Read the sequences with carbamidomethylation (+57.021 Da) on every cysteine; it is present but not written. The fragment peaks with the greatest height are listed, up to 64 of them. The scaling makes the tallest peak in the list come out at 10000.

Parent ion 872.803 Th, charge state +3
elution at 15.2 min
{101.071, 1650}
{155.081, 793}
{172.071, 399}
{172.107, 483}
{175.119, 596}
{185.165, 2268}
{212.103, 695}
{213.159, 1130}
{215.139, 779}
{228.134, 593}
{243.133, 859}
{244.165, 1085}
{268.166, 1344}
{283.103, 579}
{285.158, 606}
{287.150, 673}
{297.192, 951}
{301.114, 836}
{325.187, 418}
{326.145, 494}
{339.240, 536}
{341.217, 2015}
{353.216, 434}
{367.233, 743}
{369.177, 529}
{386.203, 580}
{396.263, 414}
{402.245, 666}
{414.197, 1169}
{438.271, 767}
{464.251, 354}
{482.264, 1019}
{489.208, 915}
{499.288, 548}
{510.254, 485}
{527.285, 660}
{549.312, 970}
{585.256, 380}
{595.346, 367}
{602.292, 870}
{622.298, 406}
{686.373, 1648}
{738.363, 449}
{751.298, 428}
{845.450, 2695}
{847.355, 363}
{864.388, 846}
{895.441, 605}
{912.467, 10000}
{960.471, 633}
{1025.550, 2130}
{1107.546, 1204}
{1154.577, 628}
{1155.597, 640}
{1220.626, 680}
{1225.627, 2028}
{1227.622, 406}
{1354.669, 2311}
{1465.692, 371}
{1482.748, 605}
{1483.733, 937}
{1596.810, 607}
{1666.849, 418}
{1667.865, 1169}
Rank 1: LVQWGPGLVALQEAEIPEHFGAVR - very strong, 99%
Modifications: none
Chemical formula: C121H186N32O33
Theoretical neutral mass: 2615.3860 Da
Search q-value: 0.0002
What each peak is:
- y1, 175.119
- y4, 402.245
- y5, 549.312
- y6, 686.373
- y8, 912.467
- y9, 1025.550
- y11, 1225.627
- y12, 1354.669
- y15, 1666.849
- b2, 213.159
- b3, 341.217
- y8-17, 895.441
- y13-17, 1465.692
- a2, 185.165
- internal GP, 155.081
- internal GPG, 212.103
- internal EI-28, 215.139
- internal VQ, 228.134
- internal EI, 243.133
- internal PGL, 268.166
- internal GPGL, 325.187
- internal PGLV, 367.233
- internal PGLVA, 438.271
- imm(Q), 101.071

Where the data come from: Cell lysates digested, peptides fractionated into many fractions (possibly stable isotope labelled), analysed by LC-MS/MS on an Orbitrap Fusion Lumos; reanalysed with MaxQuant. Conditions of this sample: material: cells. enzyme=trypsin. Spectra were acquired on Orbitrap Fusion Lumos.